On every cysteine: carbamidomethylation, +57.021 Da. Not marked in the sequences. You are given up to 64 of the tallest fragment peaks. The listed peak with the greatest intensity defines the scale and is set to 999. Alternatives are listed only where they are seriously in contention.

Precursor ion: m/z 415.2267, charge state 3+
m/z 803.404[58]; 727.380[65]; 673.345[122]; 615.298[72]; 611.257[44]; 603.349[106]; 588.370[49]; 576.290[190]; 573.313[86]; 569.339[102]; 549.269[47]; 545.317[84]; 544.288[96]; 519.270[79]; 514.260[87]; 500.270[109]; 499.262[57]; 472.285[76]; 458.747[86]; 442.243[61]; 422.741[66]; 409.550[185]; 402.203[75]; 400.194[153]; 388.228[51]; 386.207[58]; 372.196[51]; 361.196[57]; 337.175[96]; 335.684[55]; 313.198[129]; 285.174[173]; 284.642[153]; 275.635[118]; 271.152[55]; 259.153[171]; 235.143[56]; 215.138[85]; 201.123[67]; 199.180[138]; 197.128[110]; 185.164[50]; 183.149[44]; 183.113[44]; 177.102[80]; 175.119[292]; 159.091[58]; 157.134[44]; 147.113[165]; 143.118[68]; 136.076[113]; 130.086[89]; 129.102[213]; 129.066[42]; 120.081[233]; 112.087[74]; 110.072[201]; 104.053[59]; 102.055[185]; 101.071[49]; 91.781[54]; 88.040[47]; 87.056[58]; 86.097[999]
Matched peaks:
y1 175.119
y2 361.196
y3++ 259.153
y6++ 422.741
y8++ 544.288
b2 271.152
b3 400.194
b4 499.262
b6 727.380
b7++ 442.243
y3-NH3 500.270
y4-NH3 615.298
a3 372.196
precursor-NH3+++ 409.550
imm. L/I 86.097
imm. N 87.056
imm. D 88.040
imm. E 102.055
imm. R-NH3 112.087
imm. W 159.091
Candidate sequences: {"RNEVLDRWR": "99%"}
Modifications: none
Molecular formula: C53H86N20O15
Monoisotopic mass: 1242.6582 Da
Error: +0.1 ppm
Bonds covered: 7 of 8
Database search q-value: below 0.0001
Source protein: Spectrin alpha chain, non-erythrocytic 1 (Sptan1, P16546)
Observed mass: 1242.658 Da
Stretches of unproven order: L5-D6

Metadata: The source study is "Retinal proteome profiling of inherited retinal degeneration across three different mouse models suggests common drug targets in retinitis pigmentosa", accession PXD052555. The sample was prepared from Mus musculus. The sample was digested using trypsin. Run on Q Exactive, fragmented with HCD.